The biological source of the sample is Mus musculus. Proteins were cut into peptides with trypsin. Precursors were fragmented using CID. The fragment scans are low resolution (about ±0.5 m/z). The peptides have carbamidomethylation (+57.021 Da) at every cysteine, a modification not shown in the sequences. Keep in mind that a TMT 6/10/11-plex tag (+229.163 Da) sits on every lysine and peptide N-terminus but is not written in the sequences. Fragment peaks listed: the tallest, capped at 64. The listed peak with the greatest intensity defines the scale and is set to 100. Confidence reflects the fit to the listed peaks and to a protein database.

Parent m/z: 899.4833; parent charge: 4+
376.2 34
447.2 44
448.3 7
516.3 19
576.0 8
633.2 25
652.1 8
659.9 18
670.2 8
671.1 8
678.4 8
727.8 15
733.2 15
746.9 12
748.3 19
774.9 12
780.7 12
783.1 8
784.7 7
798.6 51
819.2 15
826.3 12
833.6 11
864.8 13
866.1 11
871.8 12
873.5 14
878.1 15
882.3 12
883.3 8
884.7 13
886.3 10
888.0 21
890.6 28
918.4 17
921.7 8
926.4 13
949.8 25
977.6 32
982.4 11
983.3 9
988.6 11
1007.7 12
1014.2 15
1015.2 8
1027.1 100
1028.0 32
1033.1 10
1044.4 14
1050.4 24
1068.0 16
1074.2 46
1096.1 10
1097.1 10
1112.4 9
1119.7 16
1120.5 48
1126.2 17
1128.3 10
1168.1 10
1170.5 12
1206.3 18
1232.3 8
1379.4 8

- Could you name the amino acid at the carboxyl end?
  Lysine, written K.

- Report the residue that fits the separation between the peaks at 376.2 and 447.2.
  The residue mass of alanine (A) is 71.0, which matches the gap of 71.0.

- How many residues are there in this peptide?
  The peptide has 27 residues.

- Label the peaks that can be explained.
  y1 at 376.2 | y2 at 447.2 | y4 at 633.2 | y5 at 748.3 | y7 at 982.4 | y14++ at 878.1 | b5++ at 516.3 | b8++ at 678.4 | b9++ at 727.8 | b14++ at 977.6 | b15++ at 1027.1 | b17++ at 1170.5 | b18++ at 1206.3 | y19++ or b16++ at 1120.5 | y2 M+1 at 448.3

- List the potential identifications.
  AMELKPLNVSNNALVWTASDYADGEAK
Estimated probability: 98%

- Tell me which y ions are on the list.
  y1, y2, y4, y5, y7 and y14.

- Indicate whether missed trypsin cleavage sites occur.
  It has none.

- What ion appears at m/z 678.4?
  Peak at m/z 678.4, assigned b8++: the first 8 residues (AMELKPLN), charge 2+.